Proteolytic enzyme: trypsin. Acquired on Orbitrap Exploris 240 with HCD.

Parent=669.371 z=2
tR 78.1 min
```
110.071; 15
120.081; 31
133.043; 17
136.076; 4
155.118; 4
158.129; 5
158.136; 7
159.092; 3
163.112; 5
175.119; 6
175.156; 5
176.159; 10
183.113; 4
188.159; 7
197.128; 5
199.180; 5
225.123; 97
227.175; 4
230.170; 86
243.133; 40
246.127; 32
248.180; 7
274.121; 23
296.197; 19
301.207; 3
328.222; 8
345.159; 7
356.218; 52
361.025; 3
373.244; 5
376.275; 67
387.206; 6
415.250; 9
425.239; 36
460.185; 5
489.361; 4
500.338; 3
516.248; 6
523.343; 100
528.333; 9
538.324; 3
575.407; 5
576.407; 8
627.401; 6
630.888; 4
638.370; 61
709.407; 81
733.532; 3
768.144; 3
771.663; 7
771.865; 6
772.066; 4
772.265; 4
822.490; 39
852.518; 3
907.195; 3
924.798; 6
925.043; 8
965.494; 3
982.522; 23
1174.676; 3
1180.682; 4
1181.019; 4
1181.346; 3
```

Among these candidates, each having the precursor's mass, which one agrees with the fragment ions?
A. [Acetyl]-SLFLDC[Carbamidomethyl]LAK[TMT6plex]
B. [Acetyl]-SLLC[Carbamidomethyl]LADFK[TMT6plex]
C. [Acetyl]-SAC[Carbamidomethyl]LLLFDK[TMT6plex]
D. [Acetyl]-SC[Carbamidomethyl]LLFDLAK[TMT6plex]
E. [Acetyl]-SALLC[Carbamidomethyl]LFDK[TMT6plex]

Answer B: [Acetyl]-SLLC[Carbamidomethyl]LADFK[TMT6plex].

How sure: high
Marked peaks:
523.343 → y2
225.123 → b2-H2O
230.170 → whole tag
709.407 → y4
376.275 → y1
638.370 → y3
356.218 → b3
243.133 → b2
822.490 → y5
246.127 → internal LC[Carbamidomethyl]-CO
120.081 → imm. F
274.121 → internal LC[Carbamidomethyl]
982.522 → y6
133.043 → imm. C(cam)
328.222 → a3
345.159 → internal C[Carbamidomethyl]LA
387.206 → internal LLC[Carbamidomethyl]
516.248 → b4
460.185 → internal C[Carbamidomethyl]LAD
199.180 → internal LL-CO
227.175 → internal LL
965.494 → y6-NH3